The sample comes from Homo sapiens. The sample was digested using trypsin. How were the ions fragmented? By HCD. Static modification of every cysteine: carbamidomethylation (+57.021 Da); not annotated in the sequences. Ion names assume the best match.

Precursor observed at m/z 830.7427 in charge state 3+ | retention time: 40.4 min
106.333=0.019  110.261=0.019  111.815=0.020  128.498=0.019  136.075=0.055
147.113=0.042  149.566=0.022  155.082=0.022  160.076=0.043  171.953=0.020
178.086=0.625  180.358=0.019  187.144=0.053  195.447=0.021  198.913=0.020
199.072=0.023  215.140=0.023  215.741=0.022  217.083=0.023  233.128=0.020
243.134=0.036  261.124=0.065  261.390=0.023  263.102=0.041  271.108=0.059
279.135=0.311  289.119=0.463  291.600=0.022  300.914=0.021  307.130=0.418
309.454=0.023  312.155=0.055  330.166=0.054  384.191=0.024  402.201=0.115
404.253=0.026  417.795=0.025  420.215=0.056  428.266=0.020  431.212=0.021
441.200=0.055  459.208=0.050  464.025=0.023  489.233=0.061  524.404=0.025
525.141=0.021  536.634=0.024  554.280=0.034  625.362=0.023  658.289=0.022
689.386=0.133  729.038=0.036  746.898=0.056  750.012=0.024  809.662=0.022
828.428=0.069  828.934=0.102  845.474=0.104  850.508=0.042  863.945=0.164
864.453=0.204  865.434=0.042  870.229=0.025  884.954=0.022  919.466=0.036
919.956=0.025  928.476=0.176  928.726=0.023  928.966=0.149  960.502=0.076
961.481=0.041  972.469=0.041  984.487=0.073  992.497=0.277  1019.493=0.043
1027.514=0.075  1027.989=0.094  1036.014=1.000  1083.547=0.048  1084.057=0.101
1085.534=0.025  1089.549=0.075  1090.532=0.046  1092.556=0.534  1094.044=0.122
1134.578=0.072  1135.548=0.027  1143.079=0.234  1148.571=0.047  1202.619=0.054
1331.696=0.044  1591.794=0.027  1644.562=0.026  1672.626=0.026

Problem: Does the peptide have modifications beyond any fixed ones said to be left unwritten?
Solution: Yes. Modification list: acetylation on the N-terminus.

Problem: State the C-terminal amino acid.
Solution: It is lysine (K).

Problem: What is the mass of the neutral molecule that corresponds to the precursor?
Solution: 2489.206 Da, from (m/z − 1.00728) × 3.

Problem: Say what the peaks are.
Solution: y17++ at 1036.014, a1+ at 178.086, y18++ at 1092.556, b2-H2O+ at 289.119, b2+ at 307.130, a2+ at 279.135, y16++ at 992.497, y19++ at 1143.079, y14++ 13C at 864.453, y15++ at 928.476, y14++ at 863.945, y11++ at 689.386, b3-H2O+ at 402.201, y13++ 13C at 828.934, y18-H2O++ 13C at 1084.057, y19-NH3++ at 1134.578, y13++ at 828.428, b4-H2O+ at 489.233, y12++ at 746.898, b3+ at 420.215, Imm-Y at 136.075, internal-TI-CO at 187.144, y18-H2O++ at 1083.547, y1+ at 147.113, y7+ at 850.508, y15-H2O++ at 919.466, y15-NH3++ at 919.956, internal-DT-H2O at 199.072, y10++ at 625.362, internal-TI at 215.140, internal-DT at 217.083

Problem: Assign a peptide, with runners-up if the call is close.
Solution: [Acetyl]-YTISQEAYDQRQDTVRSFLK
Probability: 99%

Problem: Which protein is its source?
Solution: Tubulin-folding cofactor B (TBCB, Q99426), residues 107 to 126.

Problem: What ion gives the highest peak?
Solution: The ion y17++ gives the peak at m/z 1036.014; it corresponds to the last 17 residues (SQEAYDQRQDTVRSFLK), charge 2+.

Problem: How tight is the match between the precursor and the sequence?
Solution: Theory gives m/z 830.7468; the error is then -5.0 ppm.

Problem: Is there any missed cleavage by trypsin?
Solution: The chain stayed uncut after R11 and R16, which makes 2.